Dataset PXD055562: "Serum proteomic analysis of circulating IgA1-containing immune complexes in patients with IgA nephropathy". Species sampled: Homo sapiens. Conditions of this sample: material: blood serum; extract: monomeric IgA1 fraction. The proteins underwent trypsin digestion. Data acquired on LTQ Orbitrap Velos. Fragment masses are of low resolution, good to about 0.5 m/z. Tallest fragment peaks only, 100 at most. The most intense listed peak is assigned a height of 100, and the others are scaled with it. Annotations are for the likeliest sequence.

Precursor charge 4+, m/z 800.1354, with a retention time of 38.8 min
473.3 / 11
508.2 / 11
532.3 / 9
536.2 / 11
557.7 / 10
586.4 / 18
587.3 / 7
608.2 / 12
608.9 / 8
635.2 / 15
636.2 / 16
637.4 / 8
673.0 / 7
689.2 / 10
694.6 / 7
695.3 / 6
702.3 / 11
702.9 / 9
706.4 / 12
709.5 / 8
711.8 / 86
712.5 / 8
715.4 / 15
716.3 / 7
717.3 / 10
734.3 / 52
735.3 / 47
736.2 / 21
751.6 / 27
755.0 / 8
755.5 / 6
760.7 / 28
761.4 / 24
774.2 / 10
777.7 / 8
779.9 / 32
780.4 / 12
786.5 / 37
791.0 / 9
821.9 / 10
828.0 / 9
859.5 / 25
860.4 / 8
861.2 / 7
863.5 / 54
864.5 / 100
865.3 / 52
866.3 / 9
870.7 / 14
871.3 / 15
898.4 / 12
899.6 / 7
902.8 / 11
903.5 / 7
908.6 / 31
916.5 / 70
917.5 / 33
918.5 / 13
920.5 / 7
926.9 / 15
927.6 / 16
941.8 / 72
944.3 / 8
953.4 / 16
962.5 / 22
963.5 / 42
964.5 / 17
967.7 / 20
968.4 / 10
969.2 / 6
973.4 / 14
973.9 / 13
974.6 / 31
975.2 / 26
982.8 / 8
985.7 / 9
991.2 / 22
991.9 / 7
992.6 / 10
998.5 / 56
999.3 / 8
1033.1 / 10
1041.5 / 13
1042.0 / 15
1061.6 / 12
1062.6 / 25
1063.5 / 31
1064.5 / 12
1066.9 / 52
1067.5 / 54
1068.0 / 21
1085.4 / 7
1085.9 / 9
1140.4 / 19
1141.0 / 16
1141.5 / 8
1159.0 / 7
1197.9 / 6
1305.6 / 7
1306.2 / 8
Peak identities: y14^2 (734.3), y18^2 (975.2), y21^3 (779.9), b17^2 (967.7), b10^2 or y9^2 (532.3), y9 or b10 (1063.5)
Ranking:
* NIAKDSMTVCWNRPDSDGGSEIIGYIVEK: 0.60
Observed mass: 3196.512 Da